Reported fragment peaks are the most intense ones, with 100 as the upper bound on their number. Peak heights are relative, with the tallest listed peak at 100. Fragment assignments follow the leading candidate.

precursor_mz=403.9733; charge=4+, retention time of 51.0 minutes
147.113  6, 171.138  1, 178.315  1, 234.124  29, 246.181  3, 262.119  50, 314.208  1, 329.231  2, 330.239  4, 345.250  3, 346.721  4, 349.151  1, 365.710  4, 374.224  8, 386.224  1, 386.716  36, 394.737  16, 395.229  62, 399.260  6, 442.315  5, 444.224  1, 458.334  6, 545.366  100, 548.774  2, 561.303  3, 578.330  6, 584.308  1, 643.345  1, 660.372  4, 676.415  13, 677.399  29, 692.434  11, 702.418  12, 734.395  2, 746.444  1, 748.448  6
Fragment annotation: 147.113 is y1, 548.774 is b9²⁺
Plausible peptides:
1. PVKHDLYQDLGLSK [0.45]
Another precursor seems to contribute: NFSLVVK [z=2] - 246.181 is y2, 262.119 is b2, 345.250 is y3, 349.151 is b3, 458.334 is y4, 545.366 is y5, 561.303 is b5, 660.372 is b6, 692.434 is y6

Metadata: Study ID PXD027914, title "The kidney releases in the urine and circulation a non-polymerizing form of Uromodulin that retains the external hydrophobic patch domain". The sample: organism: Homo sapiens; method: Orbitrap Fusion Lumos, trypsin digest, EThcD. Enzyme: trypsin. Spectra were acquired by EThcD fragmentation.